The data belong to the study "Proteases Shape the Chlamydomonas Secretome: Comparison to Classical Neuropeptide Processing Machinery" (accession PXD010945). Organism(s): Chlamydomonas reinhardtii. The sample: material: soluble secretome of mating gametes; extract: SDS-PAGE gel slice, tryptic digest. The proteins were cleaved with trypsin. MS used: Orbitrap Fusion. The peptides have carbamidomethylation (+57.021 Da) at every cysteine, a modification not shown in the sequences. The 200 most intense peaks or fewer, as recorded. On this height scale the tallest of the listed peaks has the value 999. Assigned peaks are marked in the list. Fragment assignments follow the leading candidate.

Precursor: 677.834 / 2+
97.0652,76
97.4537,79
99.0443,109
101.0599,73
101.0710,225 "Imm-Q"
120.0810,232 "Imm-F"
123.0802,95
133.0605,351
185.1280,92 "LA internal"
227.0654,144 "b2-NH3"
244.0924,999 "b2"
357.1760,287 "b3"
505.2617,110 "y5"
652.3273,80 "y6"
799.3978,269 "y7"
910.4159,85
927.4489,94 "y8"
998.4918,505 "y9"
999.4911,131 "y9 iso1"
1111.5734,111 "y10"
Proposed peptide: DQLAQFFAESAK
Certainty: 99%
Lower-ranked matches: none close
Mods: none; Formula: C61H91N15O20; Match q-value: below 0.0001; Stretches of unproven order: D1-Q2, A8-K12